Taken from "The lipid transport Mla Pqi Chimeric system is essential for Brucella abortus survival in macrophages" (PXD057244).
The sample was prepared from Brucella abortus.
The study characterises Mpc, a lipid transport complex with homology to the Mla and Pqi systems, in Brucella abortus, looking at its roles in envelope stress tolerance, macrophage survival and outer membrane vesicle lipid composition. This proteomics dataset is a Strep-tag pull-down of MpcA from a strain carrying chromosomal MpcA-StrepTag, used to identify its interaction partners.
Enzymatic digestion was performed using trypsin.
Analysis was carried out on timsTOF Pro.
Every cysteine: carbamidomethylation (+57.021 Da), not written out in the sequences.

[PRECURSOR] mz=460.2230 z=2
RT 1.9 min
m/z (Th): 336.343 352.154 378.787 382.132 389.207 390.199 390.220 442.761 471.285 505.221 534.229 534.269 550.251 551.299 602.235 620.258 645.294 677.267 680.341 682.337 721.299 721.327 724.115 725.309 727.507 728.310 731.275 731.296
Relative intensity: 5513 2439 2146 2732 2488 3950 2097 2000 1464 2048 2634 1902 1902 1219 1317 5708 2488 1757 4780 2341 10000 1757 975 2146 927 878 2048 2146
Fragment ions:
| m/z | ion |
|---|---|
| 352.154 | y7-H2O++ |
| 390.199 | y4+ |
| 505.221 | y5+ |
| 602.235 | y6-H2O+ |
| 620.258 | y6+ |
| 721.299 | y7+ |
First choice: VVTDDEGGK - 99%
Precursor error: +2.2 ppm
Bonds covered: 4 of 8
Neutral mass: 918.431 Da
Residues the ladder does not order: E6-K9